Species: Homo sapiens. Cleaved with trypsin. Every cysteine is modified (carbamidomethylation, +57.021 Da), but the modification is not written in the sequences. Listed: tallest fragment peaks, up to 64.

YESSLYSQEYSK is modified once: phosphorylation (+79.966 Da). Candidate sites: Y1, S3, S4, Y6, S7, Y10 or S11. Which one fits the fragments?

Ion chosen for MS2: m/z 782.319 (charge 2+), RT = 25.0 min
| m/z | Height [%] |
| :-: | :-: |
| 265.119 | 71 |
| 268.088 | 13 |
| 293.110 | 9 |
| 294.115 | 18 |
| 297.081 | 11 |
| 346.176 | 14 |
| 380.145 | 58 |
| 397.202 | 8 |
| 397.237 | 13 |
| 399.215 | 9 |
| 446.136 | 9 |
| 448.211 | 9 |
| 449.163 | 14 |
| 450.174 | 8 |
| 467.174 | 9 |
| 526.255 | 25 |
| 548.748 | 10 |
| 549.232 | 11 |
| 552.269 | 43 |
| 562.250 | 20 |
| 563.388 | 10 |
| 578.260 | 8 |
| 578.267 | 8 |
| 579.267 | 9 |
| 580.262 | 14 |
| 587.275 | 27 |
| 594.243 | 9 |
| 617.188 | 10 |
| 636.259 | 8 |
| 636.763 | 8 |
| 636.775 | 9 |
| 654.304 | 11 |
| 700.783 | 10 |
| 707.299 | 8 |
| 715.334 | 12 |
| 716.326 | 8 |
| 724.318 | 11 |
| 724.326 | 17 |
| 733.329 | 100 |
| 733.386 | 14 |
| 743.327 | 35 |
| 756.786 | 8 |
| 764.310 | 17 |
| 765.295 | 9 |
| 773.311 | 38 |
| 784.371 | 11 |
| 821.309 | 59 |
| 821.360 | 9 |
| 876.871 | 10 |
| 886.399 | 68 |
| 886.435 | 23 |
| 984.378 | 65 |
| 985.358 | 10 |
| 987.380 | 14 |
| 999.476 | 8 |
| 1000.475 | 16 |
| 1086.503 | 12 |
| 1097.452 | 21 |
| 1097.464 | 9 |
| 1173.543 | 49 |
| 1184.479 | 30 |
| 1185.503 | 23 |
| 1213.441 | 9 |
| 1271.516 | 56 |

YESSLYS[Phospho]QEYSK, with S7 as the site. b6 at 743.327 and y6 at 821.309: consistent with S7, not with Y6. The ions b6 at 743.327, y6 at 821.309 and y7 at 984.378 fit S7 and not S4. S7, not Y10, is consistent with y3 at 397.202, y4 at 526.255 and y5 at 654.304.

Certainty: fairly high
Ion assignments: 397.20 = y3; 526.26 = y4; 654.30 = y5; 821.31 = y6; 984.38 = y7; 1097.45 = y8; 549.23 = y8++; 1184.48 = y9; 1271.52 = y10; 636.26 = y10++; 700.78 = y11++; 293.11 = b2; 380.15 = b3; 467.17 = b4; 580.26 = b5; 743.33 = b6; 886.40 = y7-H3PO4; 999.48 = y8-H3PO4; 1086.50 = y9-H3PO4; 1173.54 = y10-H3PO4; 587.28 = y10-H3PO4++; 449.16 = b4-H2O; 562.25 = b5-H2O; 265.12 = a2; 552.27 = a5; 733.33 = precursor-H3PO4++; 773.31 = precursor-H2O++; 636.76 = y10++ iso1